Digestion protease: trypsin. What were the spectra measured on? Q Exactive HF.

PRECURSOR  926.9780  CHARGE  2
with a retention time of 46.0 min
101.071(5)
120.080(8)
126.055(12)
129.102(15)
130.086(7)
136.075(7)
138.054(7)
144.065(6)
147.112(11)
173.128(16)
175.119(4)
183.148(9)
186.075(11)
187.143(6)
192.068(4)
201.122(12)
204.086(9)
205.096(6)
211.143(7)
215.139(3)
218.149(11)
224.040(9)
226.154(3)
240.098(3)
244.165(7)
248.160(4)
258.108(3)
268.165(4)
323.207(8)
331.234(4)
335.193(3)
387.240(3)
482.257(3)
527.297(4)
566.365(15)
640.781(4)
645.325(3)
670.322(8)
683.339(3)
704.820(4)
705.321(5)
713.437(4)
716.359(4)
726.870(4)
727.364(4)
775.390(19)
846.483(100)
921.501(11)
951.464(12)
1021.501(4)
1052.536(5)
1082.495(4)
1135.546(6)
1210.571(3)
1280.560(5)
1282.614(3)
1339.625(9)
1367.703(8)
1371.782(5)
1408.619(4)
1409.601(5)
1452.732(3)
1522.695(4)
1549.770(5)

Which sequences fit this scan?
FGVPLGFGGPHAAYFSTK
Match probability: 90%
Alternative assignments: nothing close

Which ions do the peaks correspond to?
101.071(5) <?>
120.080(8) <F immonium>
126.055(12) <?>
129.102(15) <y1-H2O>
130.086(7) <y1-NH3>
136.075(7) <Y immonium>
138.054(7) <?>
144.065(6) <?>
147.112(11) <y1>
173.128(16) <?>
175.119(4) <?>
183.148(9) <?>
186.075(11) <?>
187.143(6) <?>
192.068(4) <?>
201.122(12) <?>
204.086(9) <?>
205.096(6) <b2>
211.143(7) <?>
215.139(3) <?>
218.149(11) <?>
224.040(9) <?>
226.154(3) <?>
240.098(3) <?>
244.165(7) <?>
248.160(4) <y2>
258.108(3) <?>
268.165(4) <internal-PLG>
323.207(8) <?>
331.234(4) <?>
335.193(3) <y3>
387.240(3) <?>
482.257(3) <y4>
527.297(4) <?>
566.365(15) <?>
640.781(4) <?>
645.325(3) <y5>
670.322(8) <y13++>
683.339(3) <?>
704.820(4) <?>
705.321(5) <?>
713.437(4) <?>
716.359(4) <y6>
726.870(4) <y14++>
727.364(4) <?>
775.390(19) <y15++>
846.483(100) <?>
921.501(11) <?>
951.464(12) <?>
1021.501(4) <y9>
1052.536(5) <?>
1082.495(4) <?>
1135.546(6) <y11>
1210.571(3) <?>
1280.560(5) <?>
1282.614(3) <y12>
1339.625(9) <y13>
1367.703(8) <?>
1371.782(5) <?>
1408.619(4) <?>
1409.601(5) <?>
1452.732(3) <y14>
1522.695(4) <?>
1549.770(5) <y15>

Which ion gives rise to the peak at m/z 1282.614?
m/z 1282.614 is due to y12, that is, the last 12 residues (FGGPHAAYFSTK), charge 1+.

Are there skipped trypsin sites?
None present.

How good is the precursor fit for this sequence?
Theory gives m/z 926.9727; the error is then +5.7 ppm.

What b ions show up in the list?
b2.